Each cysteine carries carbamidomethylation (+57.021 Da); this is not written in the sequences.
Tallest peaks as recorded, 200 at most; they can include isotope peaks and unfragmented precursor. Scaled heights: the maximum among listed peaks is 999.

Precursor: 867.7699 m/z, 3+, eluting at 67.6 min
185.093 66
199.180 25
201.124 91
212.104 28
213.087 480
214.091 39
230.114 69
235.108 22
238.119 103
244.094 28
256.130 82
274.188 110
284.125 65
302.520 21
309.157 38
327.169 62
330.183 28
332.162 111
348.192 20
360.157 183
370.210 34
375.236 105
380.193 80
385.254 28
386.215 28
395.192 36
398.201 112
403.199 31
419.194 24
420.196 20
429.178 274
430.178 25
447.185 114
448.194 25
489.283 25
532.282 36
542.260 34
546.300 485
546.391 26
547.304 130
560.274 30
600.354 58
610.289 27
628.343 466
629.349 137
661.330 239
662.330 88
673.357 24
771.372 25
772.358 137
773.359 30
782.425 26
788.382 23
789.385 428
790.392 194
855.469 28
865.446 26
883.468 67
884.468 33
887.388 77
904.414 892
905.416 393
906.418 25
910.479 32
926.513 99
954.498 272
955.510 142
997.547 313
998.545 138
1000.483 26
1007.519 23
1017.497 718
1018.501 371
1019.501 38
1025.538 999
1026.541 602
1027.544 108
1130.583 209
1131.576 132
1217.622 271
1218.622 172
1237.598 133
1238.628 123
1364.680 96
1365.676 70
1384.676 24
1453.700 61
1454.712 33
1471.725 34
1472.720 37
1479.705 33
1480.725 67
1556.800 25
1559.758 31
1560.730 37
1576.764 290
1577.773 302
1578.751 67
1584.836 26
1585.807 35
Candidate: TQRLEPGTAAPDFSLLDQDGNTVR (confident, 99%)
Mods: none
Elemental formula: C110H177N33O40
Calculated mass: 2600.2831 Da
Mass error: +1.8 ppm
Matched intensity: 87%
Fragment annotation:
1025.538	b10
904.414	y8
1017.497	y9
1026.541	b10 13C
546.300	y5
213.087	b2-NH3
628.343	b5
789.385	y7
905.416	y8 13C
1018.501	y9 13C
997.547	a10
1577.773	y14 13C
1576.764	y14
954.498	b9
1217.622	y11
661.330	y6
1130.583	y10
790.392	y7 13C
360.157	PDF internal
1218.622	y11 13C
955.510	b9 13C
998.545	a10 13C
629.349	b5 13C
772.358	y7-NH3
1131.576	y10 13C
547.304	y5 13C
447.185	PDFS internal
398.201	PGTAA internal
274.188	y2
1027.544	b10 13C2
375.236	y3
238.119	PGT-H2O internal
1364.680	y12
201.124	SL internal
662.330	y6 13C
256.130	PGT internal
887.388	y8-NH3
1365.676	y12 13C
230.114	b2
883.468	b8
284.125	EPG internal
327.169	PGTA internal
1453.700	b14-H2O
214.091	b2-NH3 13C
1019.501	y9 13C2
1472.720	b14 13C
395.192	y7²⁺
1471.725	b14
1454.712	b14-H2O 13C
1479.705	y13
884.468	b8 13C
560.274	PDFSL internal
773.359	y7-NH3 13C
212.104	b2-H2O
386.215	b3
855.469	a8
244.094	DQ internal
330.183	FSL-H2O internal
1000.483	y9-NH3
865.446	b8-H2O
782.425	b7
906.418	y8 13C2
771.372	y7-H2O
489.283	y4
1384.676	b13
673.357	PDFSLL internal
1007.519	b10-H2O
235.108	FS internal
348.192	FSL internal

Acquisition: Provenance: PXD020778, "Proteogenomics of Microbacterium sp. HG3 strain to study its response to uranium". Sampled organism(s): Microbacterium sp. The sample: strain: HG3. Enzyme used for proteolysis: trypsin. The data come from Q Exactive HF.